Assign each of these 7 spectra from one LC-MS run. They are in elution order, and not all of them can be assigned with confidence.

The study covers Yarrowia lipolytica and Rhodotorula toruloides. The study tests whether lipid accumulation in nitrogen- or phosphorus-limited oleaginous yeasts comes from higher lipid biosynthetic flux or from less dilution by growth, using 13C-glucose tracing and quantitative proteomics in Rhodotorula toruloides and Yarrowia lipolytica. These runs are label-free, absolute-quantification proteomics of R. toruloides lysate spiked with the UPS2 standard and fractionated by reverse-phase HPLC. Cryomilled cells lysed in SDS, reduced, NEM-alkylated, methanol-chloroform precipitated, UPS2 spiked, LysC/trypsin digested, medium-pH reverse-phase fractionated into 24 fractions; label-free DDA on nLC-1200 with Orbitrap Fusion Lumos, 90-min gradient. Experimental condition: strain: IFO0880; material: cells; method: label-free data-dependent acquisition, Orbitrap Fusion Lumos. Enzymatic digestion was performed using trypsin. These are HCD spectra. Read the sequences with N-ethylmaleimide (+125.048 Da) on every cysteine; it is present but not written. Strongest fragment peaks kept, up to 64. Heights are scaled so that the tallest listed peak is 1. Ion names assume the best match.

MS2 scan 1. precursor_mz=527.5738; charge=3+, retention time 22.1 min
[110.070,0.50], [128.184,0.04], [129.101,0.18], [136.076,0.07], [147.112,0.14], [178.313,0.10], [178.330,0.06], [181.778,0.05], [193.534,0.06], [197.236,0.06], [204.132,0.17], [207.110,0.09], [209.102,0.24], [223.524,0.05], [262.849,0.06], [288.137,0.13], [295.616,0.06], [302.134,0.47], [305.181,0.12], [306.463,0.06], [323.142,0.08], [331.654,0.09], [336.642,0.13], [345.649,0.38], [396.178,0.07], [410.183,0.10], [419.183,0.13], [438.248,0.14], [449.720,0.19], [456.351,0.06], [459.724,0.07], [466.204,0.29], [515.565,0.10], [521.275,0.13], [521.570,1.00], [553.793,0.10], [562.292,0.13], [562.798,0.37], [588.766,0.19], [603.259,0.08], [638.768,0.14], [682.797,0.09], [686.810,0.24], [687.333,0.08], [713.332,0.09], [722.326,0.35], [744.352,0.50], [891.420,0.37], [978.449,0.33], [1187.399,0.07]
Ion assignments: y1 +K at 147.11, y2 +G at 204.13, y3 +T at 305.18, y7 at 687.33, y8 +G at 744.35, y9 +F at 891.42, y10 +S at 978.45, y14(2+) at 686.81, y15(2+) +A at 722.33, b2 +HA at 209.10, b5 +AGE at 466.20, b6 +H at 603.26, b6(2+) at 302.13, b7(2+) +S at 345.65, b8(2+) +F at 419.18, b13(2+) at 638.77, y1-H2O at 129.10, y15-H2O(2+) at 713.33, b7-H2O(2+) at 336.64, b8-H2O(2+) at 410.18, prec-H2O(3+) at 521.57, imm H at 110.07
Proposed peptide: HAAGEHSFGVD[-18.0106]GETGK - possible, 55% / HAAGEHSFGVDGE[-18.0106]TGK - unlikely, 30%
Localization is not certain.
Measured neutral mass: 1579.700 Da

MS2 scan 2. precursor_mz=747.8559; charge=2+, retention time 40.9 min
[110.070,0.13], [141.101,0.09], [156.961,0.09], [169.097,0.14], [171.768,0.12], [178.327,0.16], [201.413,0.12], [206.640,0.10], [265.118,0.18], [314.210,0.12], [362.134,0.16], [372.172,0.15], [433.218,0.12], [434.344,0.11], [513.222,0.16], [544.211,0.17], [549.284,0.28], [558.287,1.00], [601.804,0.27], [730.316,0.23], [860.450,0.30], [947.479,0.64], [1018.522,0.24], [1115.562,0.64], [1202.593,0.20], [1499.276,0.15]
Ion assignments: y8 at 860.45, y9 +S at 947.48, y10 +A at 1018.52, y11 +P at 1115.56, y11(2+) at 558.29, y12 +S at 1202.59, y12(2+) at 601.80, y11-H2O(2+) at 549.28, b3-H2O at 362.13, a2 at 265.12, int. PA-CO at 141.10, int. PA at 169.10
Proposed peptide: EYSPASGGETIEVR - probable, 90%
Theoretical neutral mass: 1493.6998 Da; Error: -1.7 ppm; Explained intensity: 68%; Measured neutral mass: 1493.697 Da

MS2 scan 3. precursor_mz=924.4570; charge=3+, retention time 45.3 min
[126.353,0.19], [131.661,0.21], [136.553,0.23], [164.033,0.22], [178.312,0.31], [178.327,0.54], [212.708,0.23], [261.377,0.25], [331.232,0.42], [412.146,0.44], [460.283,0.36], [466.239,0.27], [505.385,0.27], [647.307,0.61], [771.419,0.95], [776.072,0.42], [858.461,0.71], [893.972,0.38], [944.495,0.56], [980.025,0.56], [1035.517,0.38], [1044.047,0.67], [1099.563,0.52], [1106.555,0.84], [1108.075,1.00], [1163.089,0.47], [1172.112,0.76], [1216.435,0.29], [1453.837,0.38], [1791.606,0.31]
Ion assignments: y10 at 1106.56, y14(2+) at 771.42, y16(2+) +SS at 858.46, y17(2+) +A at 893.97, y18(2+) +T at 944.50, y19(2+) +A at 980.03, y20(2+) +Q at 1044.05, y21(2+) +Q at 1108.08, y22(2+) +Q at 1172.11, y20-NH3(2+) at 1035.52, y21-NH3(2+) at 1099.56, y22-H2O(2+) at 1163.09, b5-NH3 at 412.15
Proposed peptide: GN[+0.9840]GAQQQQATASSPPIKPEQFSTAAQK - probable, 90%
Theoretical neutral mass: 2770.3522 Da; Error: -1.1 ppm; Explained intensity: 60%; Measured neutral mass: 2770.349 Da

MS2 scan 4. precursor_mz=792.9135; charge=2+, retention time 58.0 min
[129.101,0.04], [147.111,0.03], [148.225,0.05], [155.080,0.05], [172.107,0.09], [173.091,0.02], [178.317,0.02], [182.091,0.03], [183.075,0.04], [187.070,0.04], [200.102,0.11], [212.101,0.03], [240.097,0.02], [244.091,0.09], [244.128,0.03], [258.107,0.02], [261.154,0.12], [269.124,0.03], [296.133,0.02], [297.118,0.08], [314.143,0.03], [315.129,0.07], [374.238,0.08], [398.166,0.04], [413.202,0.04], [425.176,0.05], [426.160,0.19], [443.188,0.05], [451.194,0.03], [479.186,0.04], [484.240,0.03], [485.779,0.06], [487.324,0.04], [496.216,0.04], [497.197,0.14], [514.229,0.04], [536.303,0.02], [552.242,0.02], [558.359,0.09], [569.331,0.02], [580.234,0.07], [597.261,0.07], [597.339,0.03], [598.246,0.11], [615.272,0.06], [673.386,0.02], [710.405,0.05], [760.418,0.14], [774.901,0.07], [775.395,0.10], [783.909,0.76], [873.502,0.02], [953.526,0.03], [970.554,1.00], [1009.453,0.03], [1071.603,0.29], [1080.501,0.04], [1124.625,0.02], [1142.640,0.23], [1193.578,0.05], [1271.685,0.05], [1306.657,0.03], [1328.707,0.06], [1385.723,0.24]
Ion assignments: y1 +K at 147.11, y2 +N at 261.15, y3 +L at 374.24, y4 +L at 487.32, y5 +A at 558.36, y6 +D at 673.39, y7 +S at 760.42, y8 +I at 873.50, y9 +P at 970.55, y9(2+) at 485.78, y10 +T at 1071.60, y10(2+) at 536.30, y11 +A at 1142.64, y12 +E at 1271.69, y13 +G at 1328.71, y14 +G at 1385.72, b2 +QA at 200.10, b4 +GG at 314.14, b5 +E at 443.19, b6 +A at 514.23, b7 +T at 615.27, y1-H2O at 129.10, y2-NH3 at 244.13, y9-NH3 at 953.53, y11-H2O at 1124.63, b2-H2O at 182.09, b2-NH3 at 183.08, b3-NH3 at 240.10, b4-H2O at 296.13, b4-NH3 at 297.12, b5-H2O at 425.18, b5-NH3 at 426.16, b6-H2O at 496.22, b6-NH3 at 497.20, b7-H2O at 597.26, b7-NH3 at 598.25, b11-H2O at 1009.45, b12-H2O at 1080.50, b13-H2O at 1193.58, b14-H2O at 1306.66, a2 at 172.11, prec-H2O(2+) at 783.91, int. AT-H2O at 155.08, int. AT at 173.09, int. GE at 187.07, int. GGE at 244.09, int. GEA at 258.11, int. AGGE at 315.13, int. PISD at 413.20, int. PISDA at 484.24
Proposed peptide: QAGGEATPISDALLNK - confident, 99%
Theoretical neutral mass: 1583.8155 Da; Error: -1.9 ppm; Explained intensity: 89%; Measured neutral mass: 1583.812 Da

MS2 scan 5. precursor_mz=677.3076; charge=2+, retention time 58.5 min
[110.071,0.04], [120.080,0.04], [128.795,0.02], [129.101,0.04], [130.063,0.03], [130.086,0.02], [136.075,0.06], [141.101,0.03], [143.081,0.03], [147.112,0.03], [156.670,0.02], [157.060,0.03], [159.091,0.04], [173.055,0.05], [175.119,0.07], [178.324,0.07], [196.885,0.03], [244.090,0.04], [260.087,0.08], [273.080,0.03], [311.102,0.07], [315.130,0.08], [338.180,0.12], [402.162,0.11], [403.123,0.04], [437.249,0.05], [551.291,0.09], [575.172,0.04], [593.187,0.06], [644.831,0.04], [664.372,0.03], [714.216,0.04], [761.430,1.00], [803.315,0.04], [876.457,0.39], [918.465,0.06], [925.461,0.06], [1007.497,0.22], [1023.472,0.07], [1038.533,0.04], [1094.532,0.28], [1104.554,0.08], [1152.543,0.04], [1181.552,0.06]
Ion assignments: y1 +R at 175.12, y2 +Y at 338.18, y3 +V at 437.25, y4 +N at 551.29, y5 +L at 664.37, y6 +P at 761.43, y7 +D at 876.46, y8 +M at 1007.50, y9 +S at 1094.53, y10 +S at 1181.55, b2 +GN[+0.9840] at 173.06, b3 +S at 260.09, b6 +SMD at 593.19, b8 +PL at 803.32, b6-H2O at 575.17, imm Y at 136.08
Proposed peptide: GN[+0.9840]SSMDPLNVYR - confident, 98%
Theoretical neutral mass: 1352.6031 Da; Error: -1.8 ppm; Explained intensity: 67%; Measured neutral mass: 1352.601 Da

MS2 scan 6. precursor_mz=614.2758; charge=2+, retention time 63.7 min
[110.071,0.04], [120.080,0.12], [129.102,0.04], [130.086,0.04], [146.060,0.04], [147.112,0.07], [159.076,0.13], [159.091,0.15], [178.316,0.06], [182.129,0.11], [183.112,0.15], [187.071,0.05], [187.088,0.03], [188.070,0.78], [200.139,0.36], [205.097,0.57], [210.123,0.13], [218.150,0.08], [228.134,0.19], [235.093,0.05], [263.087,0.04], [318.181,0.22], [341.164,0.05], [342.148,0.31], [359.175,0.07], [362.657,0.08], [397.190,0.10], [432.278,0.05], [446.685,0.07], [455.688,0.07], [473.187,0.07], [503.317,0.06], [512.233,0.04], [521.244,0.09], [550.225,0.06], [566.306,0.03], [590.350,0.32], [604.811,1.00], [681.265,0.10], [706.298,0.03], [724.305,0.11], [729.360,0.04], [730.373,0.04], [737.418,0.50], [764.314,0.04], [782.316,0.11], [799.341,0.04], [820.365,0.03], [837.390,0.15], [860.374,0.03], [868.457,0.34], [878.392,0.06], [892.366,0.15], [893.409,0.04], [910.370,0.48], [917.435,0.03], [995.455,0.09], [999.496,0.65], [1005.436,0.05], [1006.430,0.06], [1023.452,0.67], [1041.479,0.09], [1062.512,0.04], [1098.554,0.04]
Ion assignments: y1 +W at 205.10, y2 +L at 318.18, y8 at 1041.48, y8(2+) at 521.24, b2 +DA at 187.07, b5 +PEH at 550.23, b6 +M at 681.27, b7 +T at 782.32, b8 +Q at 910.37, b8(2+) at 455.69, b9 +L at 1023.45, b9(2+) at 512.23, y1-H2O at 187.09, b8-H2O at 892.37, b8-H2O(2+) at 446.69, b9-H2O at 1005.44, b9-NH3 at 1006.43, a2 at 159.08, a9 at 995.46, int. PEHMTQ at 724.31, imm H at 110.07, imm W at 159.09
Proposed peptide: DAPEHMTQLW - confident, 99%
Theoretical neutral mass: 1226.5390 Da; Error: -1.6 ppm; Explained intensity: 34%; Measured neutral mass: 1226.537 Da

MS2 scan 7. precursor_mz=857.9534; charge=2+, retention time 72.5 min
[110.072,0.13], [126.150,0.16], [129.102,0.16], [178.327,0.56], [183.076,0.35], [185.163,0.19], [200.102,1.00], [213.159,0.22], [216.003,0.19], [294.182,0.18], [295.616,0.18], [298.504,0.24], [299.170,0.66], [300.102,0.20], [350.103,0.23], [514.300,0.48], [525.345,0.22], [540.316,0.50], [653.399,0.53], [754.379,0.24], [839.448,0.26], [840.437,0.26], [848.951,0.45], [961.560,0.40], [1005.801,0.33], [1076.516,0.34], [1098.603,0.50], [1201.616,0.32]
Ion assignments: y5 at 514.30, y9 at 961.56, y10 +H at 1098.60, b3 +AAG at 200.10, b12 at 1201.62, y1-H2O at 129.10, prec-H2O(2+) at 848.95, imm H at 110.07
Proposed peptide: AAGFGNVHGVYKPGNVK - probable, 90%
Theoretical neutral mass: 1713.8951 Da; Error: -1.7 ppm; Explained intensity: 36%; Measured neutral mass: 1713.892 Da